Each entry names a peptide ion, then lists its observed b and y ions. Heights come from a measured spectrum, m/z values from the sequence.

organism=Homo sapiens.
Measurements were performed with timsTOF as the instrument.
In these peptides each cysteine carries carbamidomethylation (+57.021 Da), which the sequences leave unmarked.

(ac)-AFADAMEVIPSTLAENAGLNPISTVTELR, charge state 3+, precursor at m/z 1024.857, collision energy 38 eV
261.123	24	b_2
288.203	26	y_2
332.160	74	b_3
417.246	25	y_3
447.187	35	b_4
508.293	91	y_9^2
518.225	64	b_5
518.293	25	y_4
565.314	41	y_10^2
617.362	15	y_5
649.265	58	b_6
685.886	41	y_13^2
718.409	27	y_6
742.907	71	y_14^2
778.308	36	b_7
805.441	18	y_7
842.947	40	y_16^2
877.376	33	b_8
918.525	61	y_8
950.013	49	y_18^2
990.460	64	b_9
1015.578	54	y_9
1042.055	100	y_20^2
1087.513	22	b_10
1098.597	35	y_21^2
1129.621	29	y_10
1148.131	31	y_22^2
1242.705	24	y_11
1278.173	41	y_24^2
1299.727	29	y_12
1371.205	21	y_26^2
1406.724	19	y_27^2
1613.849	30	y_15

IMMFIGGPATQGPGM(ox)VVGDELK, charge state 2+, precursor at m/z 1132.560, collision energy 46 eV
389.239	73	y_3
561.288	55	y_5
636.325	40	b_5
660.356	60	y_6
693.346	47	b_6
750.368	62	b_7
759.425	82	y_7
963.482	57	y_9
1060.534	72	y_10
1117.556	60	y_11
1147.564	67	b_11
1204.585	38	b_12
1245.614	38	y_12
1514.752	59	y_15
1571.773	100	y_16
1628.795	33	y_17

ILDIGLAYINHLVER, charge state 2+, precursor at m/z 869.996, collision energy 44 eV
342.202	100	b_3
403.230	84	y_3
455.286	34	b_4
512.308	44	b_5
516.314	64	y_4
625.392	40	b_6
653.373	78	y_5
696.429	81	b_7
767.416	51	y_6
859.492	59	b_8
880.500	43	y_7
1043.563	26	y_8
1114.600	57	y_9
1284.706	35	y_11
1397.790	27	y_12